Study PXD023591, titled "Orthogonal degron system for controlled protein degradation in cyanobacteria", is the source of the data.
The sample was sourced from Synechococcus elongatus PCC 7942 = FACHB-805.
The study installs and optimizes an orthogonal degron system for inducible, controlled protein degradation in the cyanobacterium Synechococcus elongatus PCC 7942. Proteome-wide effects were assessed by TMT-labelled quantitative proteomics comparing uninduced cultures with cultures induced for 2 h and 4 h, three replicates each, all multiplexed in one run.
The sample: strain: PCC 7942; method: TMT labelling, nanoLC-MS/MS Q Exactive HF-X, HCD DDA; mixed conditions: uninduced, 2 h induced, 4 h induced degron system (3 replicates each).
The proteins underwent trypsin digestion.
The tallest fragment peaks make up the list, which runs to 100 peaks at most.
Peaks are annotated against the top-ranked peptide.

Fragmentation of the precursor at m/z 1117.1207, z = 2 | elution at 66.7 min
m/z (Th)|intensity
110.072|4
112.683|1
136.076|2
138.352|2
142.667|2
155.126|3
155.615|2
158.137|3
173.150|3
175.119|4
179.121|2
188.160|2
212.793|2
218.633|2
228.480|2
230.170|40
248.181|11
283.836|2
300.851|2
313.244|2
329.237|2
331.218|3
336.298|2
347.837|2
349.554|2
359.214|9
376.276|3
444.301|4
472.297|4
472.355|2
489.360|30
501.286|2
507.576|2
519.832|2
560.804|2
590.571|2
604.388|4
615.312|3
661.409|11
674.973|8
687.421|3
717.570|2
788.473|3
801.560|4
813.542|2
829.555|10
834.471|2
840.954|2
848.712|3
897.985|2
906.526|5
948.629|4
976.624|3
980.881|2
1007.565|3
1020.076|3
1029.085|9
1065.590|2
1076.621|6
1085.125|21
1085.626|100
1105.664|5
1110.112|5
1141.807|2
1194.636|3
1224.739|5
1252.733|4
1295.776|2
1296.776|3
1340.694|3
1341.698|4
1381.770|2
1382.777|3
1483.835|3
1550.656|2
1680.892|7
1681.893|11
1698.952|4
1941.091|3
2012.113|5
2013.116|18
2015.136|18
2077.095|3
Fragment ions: 230.170 = tag ion, 331.218 = a1, 359.214 = b1, 444.301 = a2, 472.297 = b2, 489.360 = y2, 604.388 = y3, 687.421 = y4-64, 788.473 = y5-64, 801.560 = a3, 829.555 = b3, 948.629 = a4, 976.624 = b4, 1085.125 = parent-64^2, 1105.664 = b5, 1224.739 = a6, 1252.733 = b6, 1340.694 = y9-64, 1341.698 = y9-64 iso1, 1381.770 = b7, 1382.777 = b7 iso1, 1680.892 = b10-64, 1681.893 = b10-64 iso1
Match: [TMT6plex]-EIK[TMT6plex]FEFETM[Oxidation]DK[TMT6plex]L
Confidence: near certain
PTMs: a TMT 6/10/11-plex tag on the N-terminus, a TMT 6/10/11-plex tag on K3, oxidation on M9 and a TMT 6/10/11-plex tag on K11; Calculated mass: 2232.2320 Da; Explained intensity: 38%; Cleavages seen: 9 of 11; Source protein: Ribulose bisphosphate carboxylase large chain (cbbL, Q31NB3); Taxon: Synechococcus elongatus; Order taken from the database: T8-M9, K11-L12